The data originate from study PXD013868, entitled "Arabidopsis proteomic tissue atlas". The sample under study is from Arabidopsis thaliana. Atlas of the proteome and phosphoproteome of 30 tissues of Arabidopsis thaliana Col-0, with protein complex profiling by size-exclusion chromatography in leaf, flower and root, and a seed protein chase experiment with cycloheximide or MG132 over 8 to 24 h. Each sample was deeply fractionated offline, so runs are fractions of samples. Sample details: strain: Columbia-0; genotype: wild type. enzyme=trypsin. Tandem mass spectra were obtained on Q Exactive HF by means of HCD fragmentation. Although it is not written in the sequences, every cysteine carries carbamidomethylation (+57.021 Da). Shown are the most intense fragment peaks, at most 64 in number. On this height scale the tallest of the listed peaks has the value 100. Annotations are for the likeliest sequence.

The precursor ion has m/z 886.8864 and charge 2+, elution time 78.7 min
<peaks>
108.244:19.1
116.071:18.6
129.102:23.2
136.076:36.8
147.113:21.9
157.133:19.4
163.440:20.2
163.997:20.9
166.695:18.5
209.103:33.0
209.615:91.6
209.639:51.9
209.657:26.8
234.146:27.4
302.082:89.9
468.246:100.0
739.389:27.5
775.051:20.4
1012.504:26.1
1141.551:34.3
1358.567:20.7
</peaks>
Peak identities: y1-H2O at 129.102 | y1 at 147.113 | y2 at 234.146 | y4 at 468.246 | y7 at 739.389 | y9 at 1012.504 | y10 at 1141.551
Best candidate: DGGDSAEECLSAISFSK, 0.90
Modified residues: only the fixed ones | Calculated mass: 1771.7571 Da | Error: +0.7 ppm | Matched intensity: 35% | Bond coverage: 6 of 16 | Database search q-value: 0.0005